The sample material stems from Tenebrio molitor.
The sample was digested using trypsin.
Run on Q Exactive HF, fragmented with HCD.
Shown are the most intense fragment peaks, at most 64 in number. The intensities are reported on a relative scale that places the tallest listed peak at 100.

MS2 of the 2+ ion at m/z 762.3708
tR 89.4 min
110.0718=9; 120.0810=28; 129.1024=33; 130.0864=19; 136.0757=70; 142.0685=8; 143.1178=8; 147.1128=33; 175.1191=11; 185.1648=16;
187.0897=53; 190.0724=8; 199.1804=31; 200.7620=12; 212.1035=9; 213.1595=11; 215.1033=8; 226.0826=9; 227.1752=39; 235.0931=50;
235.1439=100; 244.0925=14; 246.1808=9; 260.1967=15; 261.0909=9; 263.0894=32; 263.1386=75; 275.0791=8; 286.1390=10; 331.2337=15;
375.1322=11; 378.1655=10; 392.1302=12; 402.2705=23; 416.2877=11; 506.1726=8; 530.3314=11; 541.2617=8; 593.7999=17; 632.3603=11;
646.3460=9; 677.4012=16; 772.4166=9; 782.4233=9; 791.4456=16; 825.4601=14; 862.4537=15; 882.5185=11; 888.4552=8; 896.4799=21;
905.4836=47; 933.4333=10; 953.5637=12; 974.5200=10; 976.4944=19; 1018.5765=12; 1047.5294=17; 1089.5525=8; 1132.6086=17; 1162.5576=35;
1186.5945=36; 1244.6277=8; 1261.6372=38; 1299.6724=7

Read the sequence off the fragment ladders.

From precursor m/z 762.3708 and charge 2+, the neutral mass comes to 1522.727 Da.

y series, C-terminal residue first, counted from water plus a proton (19.018):
y1 147.1128: +128.0950 = K
y2 260.1967: +113.0839 = L/I
y3 331.2337: +71.0370 = A
y4 402.2705: +71.0368 = A
y5 530.3314: +128.0609 = Q
y6 677.4012: +147.0698 = F
y7 791.4456: +114.0444 = N
y8 905.4836: +114.0380 = N
y9 1018.5765: +113.0929 = L/I
y10 1132.6086: +114.0321 = N
The whole peptide (MH+) lies 391.13 above the last y ion, matching a gap that this step does not resolve

b-ion ladder, read starting at the N-terminus, from a single proton (1.007):
b2 263.0894: +262.0821 = possibly D + F, or D + M(+15.99), or M + M (order not shown)
b3 392.1302: +129.0408 = E
b4 506.1726: +114.0424 = N

Combined: [262.0821]ENLNNFQAALK. These steps give only the mass of each gap. L = Leu or Ile.

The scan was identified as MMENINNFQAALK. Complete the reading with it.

262.0821 Da is MM, whose residues add up to 262.081.
The peptide's calculated mass is 1522.727 Da.

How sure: 99%
Marked peaks: imm. F (120.0810); y1-H2O (129.1024); y1-NH3 (130.0864); y1 (147.1128); a2 (235.0931); y2 (260.1967); b2 (263.0894); y3 (331.2337); internal-MEN (375.1322); b3 (392.1302); y4 (402.2705); b4 (506.1726); y5 (530.3314); y6 (677.4012); y7 (791.4456); y8-NH3 (888.4552); y8 (905.4836); y9 (1018.5765); y10 (1132.6086); y11-NH3 (1244.6277)
Looks chimeric with: VYVDANTETDAVVK (2+), giving y2 (246.1808); b2 (263.1386); y4 (416.2877); y6 (632.3603); y8 (862.4537); y9 (976.4944); y10 (1047.5294); y11 (1162.5576)